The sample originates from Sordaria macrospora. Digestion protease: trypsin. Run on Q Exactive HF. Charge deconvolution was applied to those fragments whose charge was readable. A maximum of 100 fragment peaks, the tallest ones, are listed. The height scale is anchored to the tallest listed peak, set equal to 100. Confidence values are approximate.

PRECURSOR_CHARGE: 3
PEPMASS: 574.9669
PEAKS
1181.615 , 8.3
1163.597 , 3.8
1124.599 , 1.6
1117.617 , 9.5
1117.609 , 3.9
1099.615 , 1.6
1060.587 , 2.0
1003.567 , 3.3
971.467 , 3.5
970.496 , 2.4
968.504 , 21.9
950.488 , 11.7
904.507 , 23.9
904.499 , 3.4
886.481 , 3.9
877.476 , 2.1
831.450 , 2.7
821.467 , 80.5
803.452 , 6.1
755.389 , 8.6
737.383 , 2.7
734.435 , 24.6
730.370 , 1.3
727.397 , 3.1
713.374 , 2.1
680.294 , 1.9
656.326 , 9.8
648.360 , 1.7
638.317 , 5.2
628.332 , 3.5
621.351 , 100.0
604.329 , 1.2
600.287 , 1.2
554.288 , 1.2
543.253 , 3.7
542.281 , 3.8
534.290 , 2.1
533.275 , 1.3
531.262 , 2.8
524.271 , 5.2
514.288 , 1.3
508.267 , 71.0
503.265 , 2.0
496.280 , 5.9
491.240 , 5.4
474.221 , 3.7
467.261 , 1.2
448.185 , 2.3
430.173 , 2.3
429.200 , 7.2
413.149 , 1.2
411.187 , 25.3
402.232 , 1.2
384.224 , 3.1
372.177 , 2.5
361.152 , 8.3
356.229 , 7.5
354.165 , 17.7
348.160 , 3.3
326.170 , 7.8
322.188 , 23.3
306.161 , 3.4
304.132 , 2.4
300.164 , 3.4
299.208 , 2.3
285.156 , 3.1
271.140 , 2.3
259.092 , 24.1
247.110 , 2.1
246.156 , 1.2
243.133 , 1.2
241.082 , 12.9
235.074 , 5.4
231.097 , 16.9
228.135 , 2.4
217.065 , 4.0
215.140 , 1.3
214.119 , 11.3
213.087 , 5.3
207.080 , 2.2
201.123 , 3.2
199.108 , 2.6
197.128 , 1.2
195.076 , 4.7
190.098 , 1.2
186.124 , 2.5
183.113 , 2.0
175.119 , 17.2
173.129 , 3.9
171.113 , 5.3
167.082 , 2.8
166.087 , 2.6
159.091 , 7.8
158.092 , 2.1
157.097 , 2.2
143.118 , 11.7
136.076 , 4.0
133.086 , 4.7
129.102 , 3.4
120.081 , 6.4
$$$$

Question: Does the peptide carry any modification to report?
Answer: Yes, record oxidation on M9.

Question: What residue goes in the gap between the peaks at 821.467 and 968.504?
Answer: Gap of 147.037 observed, consistent with residue mass 147.035 for methionine (M) with oxidation.

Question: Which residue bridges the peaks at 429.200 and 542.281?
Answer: The match is leucine or isoleucine (L/I): gap 113.081, residue mass 113.084.

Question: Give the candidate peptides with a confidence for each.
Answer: EEIGIGGVM[+15.9949]SLLWFR
How sure: very strong, 99%
Competing matches: none

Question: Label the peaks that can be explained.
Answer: 120.081 immonium F; 129.102 int. GV-CO; 143.118 int. IG-CO; 157.097 int. GV; 158.092 y_1-NH3+; 159.091 immonium W; 171.113 int. IG; 173.129 int. SL-CO; 175.119 y_1+; 183.113 int. SL-H2O; 201.123 int. SL; 207.080 int. M[+15.9949]S-CO; 214.119 int. GGV; 215.140 int. EI-CO; 217.065 int. M[+15.9949]S-H2O; 228.135 int. GIG; 231.097 a_2+; 235.074 int. M[+15.9949]S; 241.082 b_2-H2O+; 243.133 int. EI; 247.110 int. VM[+15.9949]; 259.092 b_2+; 285.156 int. GIGG; 304.132 int. GVM[+15.9949]; 322.188 y_2+; 348.160 int. M[+15.9949]SL; 354.165 b_3-H2O+; 361.152 int. GGVM[+15.9949]; 372.177 b_3+; 402.232 y_6-H2O++; 411.187 b_4-H2O+; 429.200 b_4+; 491.240 y_3-NH3+; 508.267 y_3+; 514.288 a_5+; 524.271 b_5-H2O+; 534.290 y_8++; 542.281 b_5+; 554.288 y_9-NH3++; 604.329 y_4-NH3+; 621.351 y_4+; 628.332 a_7+; 638.317 b_7-H2O+; 656.326 b_7+; 727.397 a_8+; 734.435 y_5+; 737.383 b_8-H2O+; 755.389 b_8+; 803.452 y_6-H2O+; 821.467 y_6+; 904.507 y_7-CH4SO+; 950.488 y_7-H2O+; 968.504 y_7+; 1003.567 y_8-CH4SO+; 1117.617 y_10-CH4SO+; 1124.599 y_9+; 1163.597 y_10-H2O+; 1181.615 y_10+

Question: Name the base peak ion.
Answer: It is y_4+ at m/z 621.351: the last 4 residues (LWFR), charge 1+.

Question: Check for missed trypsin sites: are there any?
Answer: None present.